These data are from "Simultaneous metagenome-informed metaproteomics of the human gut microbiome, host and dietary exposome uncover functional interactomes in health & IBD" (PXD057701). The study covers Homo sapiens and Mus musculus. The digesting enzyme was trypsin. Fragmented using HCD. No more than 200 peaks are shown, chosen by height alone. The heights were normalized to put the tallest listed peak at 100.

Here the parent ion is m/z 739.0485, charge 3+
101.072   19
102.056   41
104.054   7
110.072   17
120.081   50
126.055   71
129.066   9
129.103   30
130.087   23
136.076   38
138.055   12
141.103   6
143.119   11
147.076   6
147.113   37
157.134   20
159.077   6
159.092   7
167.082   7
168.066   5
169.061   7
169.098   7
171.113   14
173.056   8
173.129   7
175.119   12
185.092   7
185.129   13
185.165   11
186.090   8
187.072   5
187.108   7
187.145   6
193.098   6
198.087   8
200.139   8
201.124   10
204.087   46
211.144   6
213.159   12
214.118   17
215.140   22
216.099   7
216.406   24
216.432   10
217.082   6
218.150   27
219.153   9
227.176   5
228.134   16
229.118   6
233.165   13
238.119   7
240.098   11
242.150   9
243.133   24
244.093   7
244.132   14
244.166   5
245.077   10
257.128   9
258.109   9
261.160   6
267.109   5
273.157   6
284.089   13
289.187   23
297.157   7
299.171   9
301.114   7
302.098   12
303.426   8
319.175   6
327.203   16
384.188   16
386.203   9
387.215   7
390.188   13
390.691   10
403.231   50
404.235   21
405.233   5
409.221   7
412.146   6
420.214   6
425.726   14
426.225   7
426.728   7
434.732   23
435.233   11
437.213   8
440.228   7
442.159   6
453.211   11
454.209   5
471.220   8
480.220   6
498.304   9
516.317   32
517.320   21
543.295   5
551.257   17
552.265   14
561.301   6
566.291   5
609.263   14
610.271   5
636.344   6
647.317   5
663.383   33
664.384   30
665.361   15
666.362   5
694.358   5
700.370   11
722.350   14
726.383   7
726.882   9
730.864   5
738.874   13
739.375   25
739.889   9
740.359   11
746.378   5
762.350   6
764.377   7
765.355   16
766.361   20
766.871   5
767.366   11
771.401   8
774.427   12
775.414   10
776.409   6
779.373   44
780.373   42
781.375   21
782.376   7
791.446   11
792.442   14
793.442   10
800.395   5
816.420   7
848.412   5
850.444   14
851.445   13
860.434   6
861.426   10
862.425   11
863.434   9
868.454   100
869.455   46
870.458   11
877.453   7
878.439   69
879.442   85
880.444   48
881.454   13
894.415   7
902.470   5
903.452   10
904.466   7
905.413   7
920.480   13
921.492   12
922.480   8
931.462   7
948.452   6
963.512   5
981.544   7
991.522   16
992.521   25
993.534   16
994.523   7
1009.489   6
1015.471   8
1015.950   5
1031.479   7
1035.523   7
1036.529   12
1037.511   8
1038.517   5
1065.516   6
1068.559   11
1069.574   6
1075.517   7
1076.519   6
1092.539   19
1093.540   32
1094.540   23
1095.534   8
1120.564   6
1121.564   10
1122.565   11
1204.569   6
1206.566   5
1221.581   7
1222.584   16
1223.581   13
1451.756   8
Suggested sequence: VNLS[+203.0794]FPSAQSLPASDTHLK
Reliability: favoured
Also possible: VNLSFPS[+203.0794]AQSLPASDTHLK [outside chance]
The doubt is over which residue is modified.
Protein match: Pregnancy zone protein (Pzp, Q61838); Protein's organism: Mus musculus; Measured neutral mass: 2214.124 Da
Peaks accounted for for the leading candidate: 101.072 Q immonium; 110.072 H immonium; 120.081 F immonium; 129.103 y1-18; 130.087 y1-17; 147.113 y1; 214.118 b2; 327.203 b3; 384.188 PSAQ internal; 386.203 y7^2; 425.726 y8-18^2; 426.225 y8-18^2 13C; 426.728 y8-18^2 13C2; 434.732 y8^2; 435.233 y8^2 13C; 471.220 PSAQS internal; 498.304 y4; 609.263 PASDTH internal; 610.271 PASDTH internal 13C; 700.370 y6; 726.383 y14^2; 726.882 y14^2 13C; 746.378 b5-18; 764.377 b5; 771.401 y7; 850.444 y8-18; 851.445 y8-18 13C; 861.426 b6; 868.454 y8; 869.455 y8 13C; 870.458 y8 13C2; 963.512 y9-18; 981.544 y9; 992.521 y17-18^2; 1068.559 y10; 1451.756 y14